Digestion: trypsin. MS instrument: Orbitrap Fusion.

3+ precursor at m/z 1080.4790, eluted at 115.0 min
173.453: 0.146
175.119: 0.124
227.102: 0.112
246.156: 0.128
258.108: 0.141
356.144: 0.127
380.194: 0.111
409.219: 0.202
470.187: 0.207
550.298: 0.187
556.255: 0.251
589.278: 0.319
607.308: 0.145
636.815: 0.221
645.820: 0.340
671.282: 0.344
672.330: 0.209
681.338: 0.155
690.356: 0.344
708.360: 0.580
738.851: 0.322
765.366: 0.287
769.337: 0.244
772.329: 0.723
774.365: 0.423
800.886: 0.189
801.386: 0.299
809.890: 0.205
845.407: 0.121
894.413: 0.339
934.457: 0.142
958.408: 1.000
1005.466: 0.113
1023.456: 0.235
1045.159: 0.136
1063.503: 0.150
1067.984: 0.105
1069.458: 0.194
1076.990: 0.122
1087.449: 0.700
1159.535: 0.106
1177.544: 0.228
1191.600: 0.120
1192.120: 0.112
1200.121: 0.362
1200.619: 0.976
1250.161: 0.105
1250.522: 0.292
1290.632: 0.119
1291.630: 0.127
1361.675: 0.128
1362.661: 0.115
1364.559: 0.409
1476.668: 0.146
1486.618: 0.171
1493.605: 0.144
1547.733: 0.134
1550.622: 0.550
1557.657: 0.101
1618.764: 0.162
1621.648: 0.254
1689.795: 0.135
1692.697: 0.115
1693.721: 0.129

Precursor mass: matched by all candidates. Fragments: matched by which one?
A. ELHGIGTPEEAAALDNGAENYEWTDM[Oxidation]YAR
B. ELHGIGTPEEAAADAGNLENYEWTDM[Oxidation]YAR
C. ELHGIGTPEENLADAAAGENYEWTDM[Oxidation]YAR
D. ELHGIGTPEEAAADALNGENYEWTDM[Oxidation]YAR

Chosen: C (ELHGIGTPEENLADAAAGENYEWTDM[Oxidation]YAR). Counting the matched b and y ions gives 21 for A, 18 for B, 33 for C and 21 for D.

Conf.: 98%
Peak labels: y1 +R = 175.12, y2 +A = 246.16, y3 +Y = 409.22, y4 +M[Oxidation] = 556.26, y5 +D = 671.28, y6 +T = 772.33, y7 +W = 958.41, y8 +E = 1087.45, y9 +Y = 1250.52, y10 +N = 1364.56, y11 +E = 1493.61, y12 +G = 1550.62, y13 +A = 1621.65, y14 +A = 1692.70, b3 +ELH = 380.19, b5 +GI = 550.30, b7 +GT = 708.36, b9 +PE = 934.46, b10 +E = 1063.50, b11 +N = 1177.54, b11++ = 589.28, b12 +L = 1290.63, b12++ = 645.82, b13 +A = 1361.68, b13++ = 681.34, b14++ +D = 738.85, b15 +A = 1547.73, b15++ = 774.37, b16 +A = 1618.76, b16++ = 809.89, b17 +A = 1689.80, b17++ = 845.41, b21++ = 1076.99, y7-CH4SO = 894.41, y8-CH4SO = 1023.46, y12-CH4SO = 1486.62, y13-CH4SO = 1557.66, b7-H2O = 690.36, b11-H2O = 1159.54, b12-H2O++ = 636.82, b13-H2O++ = 672.33, b15-H2O++ = 765.37, b16-H2O++ = 800.89, b21-H2O++ = 1067.98, internal PE = 227.10, internal ADA = 258.11, internal PEE = 356.14, internal PEEN = 470.19, b16-H2O++ M+1 = 801.39, b12 M+1 = 1291.63